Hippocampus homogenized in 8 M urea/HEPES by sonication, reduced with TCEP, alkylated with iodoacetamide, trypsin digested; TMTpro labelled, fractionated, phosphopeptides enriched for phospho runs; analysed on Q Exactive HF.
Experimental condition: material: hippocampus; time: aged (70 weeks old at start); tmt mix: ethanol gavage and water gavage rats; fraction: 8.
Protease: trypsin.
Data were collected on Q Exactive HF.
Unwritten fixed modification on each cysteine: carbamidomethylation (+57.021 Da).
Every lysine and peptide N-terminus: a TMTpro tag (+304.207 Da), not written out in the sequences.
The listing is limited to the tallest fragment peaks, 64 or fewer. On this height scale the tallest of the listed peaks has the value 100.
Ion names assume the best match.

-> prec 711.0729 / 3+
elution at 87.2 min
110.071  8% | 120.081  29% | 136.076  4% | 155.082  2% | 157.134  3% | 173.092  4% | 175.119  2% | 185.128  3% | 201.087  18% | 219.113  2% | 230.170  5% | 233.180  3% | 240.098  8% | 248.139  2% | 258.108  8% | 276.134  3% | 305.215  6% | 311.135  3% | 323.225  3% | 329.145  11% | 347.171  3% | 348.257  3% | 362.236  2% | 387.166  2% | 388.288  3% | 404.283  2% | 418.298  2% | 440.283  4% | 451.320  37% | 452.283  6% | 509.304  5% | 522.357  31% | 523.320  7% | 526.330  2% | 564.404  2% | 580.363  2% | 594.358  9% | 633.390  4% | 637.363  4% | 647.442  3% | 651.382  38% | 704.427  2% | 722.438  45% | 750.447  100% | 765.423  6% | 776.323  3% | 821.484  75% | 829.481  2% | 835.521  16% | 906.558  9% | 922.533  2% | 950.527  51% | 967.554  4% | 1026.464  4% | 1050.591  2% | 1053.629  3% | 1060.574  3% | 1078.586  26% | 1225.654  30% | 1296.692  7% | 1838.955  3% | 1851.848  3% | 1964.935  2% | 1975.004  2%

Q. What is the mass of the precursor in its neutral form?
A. Applying (m/z − 1.00728) × 3 yields 2130.197 Da.

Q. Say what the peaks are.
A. y1+ = 451.320; y2+ = 522.357; y4+ = 722.438; y5+ = 835.521; y6+ = 906.558; y7+ = 1053.629; b1+ = 452.283; b2+ = 523.320; b3+ = 594.358; b4+ = 651.382; b5+ = 750.447; b6+ = 821.484; b7+ = 950.527; b8+ = 1078.586; b9+ = 1225.654; b10+ = 1296.692; y3-H2O+ = 633.390; y4-H2O+ = 704.427; b8-H2O+ = 1060.574; a7+ = 922.533; a8+ = 1050.591; internal AI-CO = 157.134; internal AE-CO = 173.092; internal AI = 185.128; internal AE = 201.087; internal FA = 219.113; internal EQ-H2O = 240.098; internal QF-CO = 248.139; internal EQ = 258.108; internal QF = 276.134; internal AEQ-H2O = 311.135; internal AEQ = 329.145; internal QFA = 347.171; imm. F = 120.081; whole tag = 305.215

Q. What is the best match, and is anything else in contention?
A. FAAGVAEQFAIAEAK (0.99)

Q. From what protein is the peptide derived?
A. RCG36585, isoform CRA_d (Fam131a, A6JS87), residues 167 to 181; the same sequence is also encoded elsewhere (other genes: 1).

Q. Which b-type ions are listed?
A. b1, b2, b3, b4, b5, b6, b7, b8, b9 and b10.

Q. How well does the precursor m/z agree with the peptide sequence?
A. With a calculated m/z of 711.0730, the error comes to -0.1 ppm.